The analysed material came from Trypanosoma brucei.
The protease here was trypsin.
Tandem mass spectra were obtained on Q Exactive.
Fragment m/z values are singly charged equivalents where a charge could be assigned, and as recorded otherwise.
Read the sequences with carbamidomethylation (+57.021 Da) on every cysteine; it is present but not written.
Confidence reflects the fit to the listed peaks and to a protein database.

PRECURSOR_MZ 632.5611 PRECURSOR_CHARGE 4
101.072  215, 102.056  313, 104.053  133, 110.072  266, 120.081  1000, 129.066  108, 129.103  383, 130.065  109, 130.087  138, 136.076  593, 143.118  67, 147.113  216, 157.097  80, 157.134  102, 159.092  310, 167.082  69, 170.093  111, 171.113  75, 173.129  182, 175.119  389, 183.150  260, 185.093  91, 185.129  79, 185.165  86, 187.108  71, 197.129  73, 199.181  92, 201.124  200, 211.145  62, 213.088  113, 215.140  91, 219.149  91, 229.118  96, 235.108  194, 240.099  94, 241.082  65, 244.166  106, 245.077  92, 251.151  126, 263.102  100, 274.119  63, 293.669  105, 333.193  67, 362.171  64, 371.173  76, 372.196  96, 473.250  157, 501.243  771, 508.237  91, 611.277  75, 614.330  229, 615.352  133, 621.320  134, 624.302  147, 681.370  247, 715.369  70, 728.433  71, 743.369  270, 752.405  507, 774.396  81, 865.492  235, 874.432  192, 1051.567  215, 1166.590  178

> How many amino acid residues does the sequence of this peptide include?
20 amino acid residues.

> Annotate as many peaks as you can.
101.07,immonium Q
102.06,immonium E
120.08,immonium F
129.10,y1-H2O
130.09,y1-NH3
136.08,immonium Y
147.11,y1
157.13,int. LA-CO
159.09,immonium W
185.13,int. LA
235.11,int. DF-CO
245.08,int. ED
263.10,int. DF
362.17,int. DFV
372.20,b3
473.25,a4
501.24,b4
614.33,b5
681.37,y5
743.37,b6
752.41,y6
865.49,y7
1051.57,y8
1166.59,y9

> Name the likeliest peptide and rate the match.
TRNEIEQEDFVDWLATNYRK - secure

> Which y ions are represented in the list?
y1, y5, y6, y7, y8 and y9.

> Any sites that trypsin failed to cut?
n = 2; after R2 and R19.

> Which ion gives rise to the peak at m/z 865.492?
m/z 865.492 = y7; the last 7 residues (LATNYRK), charge 1+.

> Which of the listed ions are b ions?
b3, b4, b5 and b6.